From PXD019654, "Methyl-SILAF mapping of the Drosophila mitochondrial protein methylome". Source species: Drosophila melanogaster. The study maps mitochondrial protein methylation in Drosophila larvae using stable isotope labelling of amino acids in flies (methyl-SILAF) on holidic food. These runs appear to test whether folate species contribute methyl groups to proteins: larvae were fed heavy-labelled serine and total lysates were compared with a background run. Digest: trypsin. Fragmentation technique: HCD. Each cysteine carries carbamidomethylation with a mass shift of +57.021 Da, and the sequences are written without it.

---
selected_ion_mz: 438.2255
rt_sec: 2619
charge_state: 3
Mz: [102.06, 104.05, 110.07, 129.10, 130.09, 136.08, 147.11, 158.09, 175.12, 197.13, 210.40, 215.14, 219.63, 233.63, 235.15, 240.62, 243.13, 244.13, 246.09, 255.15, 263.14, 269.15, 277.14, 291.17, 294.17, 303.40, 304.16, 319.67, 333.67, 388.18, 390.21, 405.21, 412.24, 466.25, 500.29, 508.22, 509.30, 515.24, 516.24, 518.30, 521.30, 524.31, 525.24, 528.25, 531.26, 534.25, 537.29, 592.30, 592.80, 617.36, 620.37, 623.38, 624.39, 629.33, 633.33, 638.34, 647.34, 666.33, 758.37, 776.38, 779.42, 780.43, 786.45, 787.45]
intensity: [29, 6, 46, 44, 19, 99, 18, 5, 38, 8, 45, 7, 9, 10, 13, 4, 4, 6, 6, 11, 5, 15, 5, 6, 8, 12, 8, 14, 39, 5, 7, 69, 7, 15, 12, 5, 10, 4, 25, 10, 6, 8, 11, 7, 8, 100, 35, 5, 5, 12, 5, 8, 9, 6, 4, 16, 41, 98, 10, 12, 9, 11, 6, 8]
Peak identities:
y1+	175.12
y2+	304.16
y3+	405.21
y4+	534.25
y5+	647.34
y6+	776.38
b2+	294.17
b4+	466.25
b4++	233.63
b5+	537.29
b5++	269.15
b6+	666.33
b6++	333.67
b7+	779.42
b7++	390.21
y1-NH3+	158.09
y3-NH3+	388.18
y4-H2O+	516.24
y5-H2O+	629.33
y6-H2O+	758.37
b2-NH3+	277.14
a5+	509.30
a6+	638.34
int EI-CO	215.14
int EI	243.13
int TAA	244.13
imm. E	102.06
imm. H	110.07
What it could be:
1. HRTAAEIETER: 99%
Modified residues: none | Molecular formula: C53H89N19O20 | Calculated monoisotopic mass: 1311.6531 Da | Precursor mass error: +1.2 ppm | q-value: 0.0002 | Residues whose order the peaks leave open: H1-R2, T3-A4